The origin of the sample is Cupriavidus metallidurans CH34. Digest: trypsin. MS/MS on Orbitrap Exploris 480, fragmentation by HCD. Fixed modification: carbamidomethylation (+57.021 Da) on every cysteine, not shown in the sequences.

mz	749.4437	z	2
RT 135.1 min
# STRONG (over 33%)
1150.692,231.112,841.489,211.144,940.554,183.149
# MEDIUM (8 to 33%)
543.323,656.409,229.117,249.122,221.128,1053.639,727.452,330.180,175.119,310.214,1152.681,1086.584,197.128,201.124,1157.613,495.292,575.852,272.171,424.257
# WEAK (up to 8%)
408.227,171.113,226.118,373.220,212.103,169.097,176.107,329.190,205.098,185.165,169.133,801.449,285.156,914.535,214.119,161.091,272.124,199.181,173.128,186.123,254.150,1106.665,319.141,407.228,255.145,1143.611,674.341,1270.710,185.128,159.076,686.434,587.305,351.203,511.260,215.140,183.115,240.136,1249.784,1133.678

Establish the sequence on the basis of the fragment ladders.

The 2+ precursor ion, m/z 749.4437, has neutral mass 1496.873 Da.

y series (read from the C-terminus; start 19.018, water plus a proton):
y1 175.119: +156.101 = R
y2 272.171: +97.052 = P
y3 373.220: +101.049 = T
y5 543.323: +170.103 = possibly A + V, or G + L/I (order not shown)
y6 656.409: +113.086 = L/I
y7 727.452: +71.043 = A
y8 841.489: +114.037 = N
y9 940.554: +99.065 = V
y10 1053.639: +113.085 = L/I
y11 1150.692: +97.053 = P
Going from the last y ion to the whole peptide (MH+): 347.19 = an unresolved gap

The steps fix <gap 347.19>PLVNAL<gap 170.103>TPR, where a mass stands for residues that they leave open. L = Leu or Ile.

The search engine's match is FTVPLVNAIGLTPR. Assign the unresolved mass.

347.19 = FTV (calculated 347.185)
170.103 = GL (calculated 170.106)
The whole peptide comes to 1496.871 Da, against 1496.873 measured.

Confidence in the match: 0.99
Fragment matches: 1150.692 (y11), 231.112 (b2-H2O), 841.489 (y8), 211.144 (int PL), 940.554 (y9), 183.149 (int PL-CO), 543.323 (y5), 656.409 (y6), 249.122 (b2), 221.128 (a2), 1053.639 (y10), 727.452 (y7), 330.180 (b3-H2O), 175.119 (y1), 310.214 (int VPL), 197.128 (int VP), 201.124 (int TV), 495.292 (int PLVNA), 575.852 (y11 2+), 272.171 (y2), 424.257 (int PLVN), 171.113 (int IG), 373.220 (y3), 169.133 (int VP-CO), 285.156 (int VNA), 214.119 (int VN), 173.128 (int TV-CO), 186.123 (int VN-CO), 255.145 (y2-NH3), 185.128 (int AI), 215.140 (int LT), 1133.678 (y11-NH3)